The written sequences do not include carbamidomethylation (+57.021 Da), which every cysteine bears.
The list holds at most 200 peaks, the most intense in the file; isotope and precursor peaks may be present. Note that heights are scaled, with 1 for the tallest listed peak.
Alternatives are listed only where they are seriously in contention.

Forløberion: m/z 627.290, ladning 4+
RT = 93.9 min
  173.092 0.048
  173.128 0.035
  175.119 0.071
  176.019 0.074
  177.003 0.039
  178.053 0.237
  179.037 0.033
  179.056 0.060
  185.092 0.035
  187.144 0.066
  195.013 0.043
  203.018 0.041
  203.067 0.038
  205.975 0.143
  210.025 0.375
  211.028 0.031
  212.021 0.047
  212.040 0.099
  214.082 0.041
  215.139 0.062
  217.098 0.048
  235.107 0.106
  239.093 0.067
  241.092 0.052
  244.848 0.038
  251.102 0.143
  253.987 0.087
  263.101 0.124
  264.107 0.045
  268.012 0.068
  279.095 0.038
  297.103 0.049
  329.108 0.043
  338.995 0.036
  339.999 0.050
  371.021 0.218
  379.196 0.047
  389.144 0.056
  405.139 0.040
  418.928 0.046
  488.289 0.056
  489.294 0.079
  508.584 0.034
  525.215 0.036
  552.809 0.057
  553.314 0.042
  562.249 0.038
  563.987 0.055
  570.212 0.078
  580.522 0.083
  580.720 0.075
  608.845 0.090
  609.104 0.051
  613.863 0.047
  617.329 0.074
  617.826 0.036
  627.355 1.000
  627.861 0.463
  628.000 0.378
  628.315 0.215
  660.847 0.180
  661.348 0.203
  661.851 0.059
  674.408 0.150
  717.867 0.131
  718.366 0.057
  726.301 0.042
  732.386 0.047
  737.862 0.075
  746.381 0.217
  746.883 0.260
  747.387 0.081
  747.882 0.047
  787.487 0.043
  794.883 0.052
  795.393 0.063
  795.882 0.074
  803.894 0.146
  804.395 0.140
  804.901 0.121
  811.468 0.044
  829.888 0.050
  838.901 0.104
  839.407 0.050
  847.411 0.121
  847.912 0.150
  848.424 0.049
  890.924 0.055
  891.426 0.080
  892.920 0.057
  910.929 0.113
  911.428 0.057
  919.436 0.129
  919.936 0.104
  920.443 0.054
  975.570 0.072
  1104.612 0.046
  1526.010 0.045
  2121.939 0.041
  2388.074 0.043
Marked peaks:
489.294,y3
674.408,y5
787.487,y6
975.570,y8
488.289,y8++
1104.612,y9
552.809,y9++
617.329,y10++
660.847,y11++
717.867,y12++
746.381,y13++
803.894,y14++
847.411,y15++
890.924,y16++
919.436,y17++
263.101,b2
570.212,b5
726.301,b7
737.862,y13-NH3++
794.883,y14-H2O++
838.901,y15-NH3++
910.929,y17-NH3++
235.107,a2
264.107,b2 13C
553.314,y9++ 13C
617.826,y10++ 13C
661.348,y11++ 13C
661.851,y11++ 13C2
718.366,y12++ 13C
746.883,y13++ 13C
747.387,y13++ 13C2
747.882,y13++ 13C3
804.395,y14++ 13C
804.901,y14++ 13C2
839.407,y15-NH3++ 13C
847.912,y15++ 13C
891.426,y16++ 13C
911.428,y17-NH3++ 13C
919.936,y17++ 13C
920.443,y17++ 13C2
Match: FDYSGVGSSDGNSEESTLGKWRK 99%
PTMs: none
Chemical formula: C107H160N30O40
Theoretical neutral mass: 2505.1408 Da
Share of listed intensity explained: 40%
Backbone bonds with an ion: 15 of 22
Source protein: Palmitoyl-protein thioesterase ABHD10, mitochondrial (ABHD10, Q9NUJ1)
Protein positions: 110-132
Species: Homo sapiens
Neutral mass: 2505.131 Da
Residues the ladder does not order: F1-D2, Y3-G5, S16-T17, G19-K20, W21-K23

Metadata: Species in the dataset: Homo sapiens and Mus musculus. Protein digestion was performed with trypsin. Acquisition was done on Q Exactive.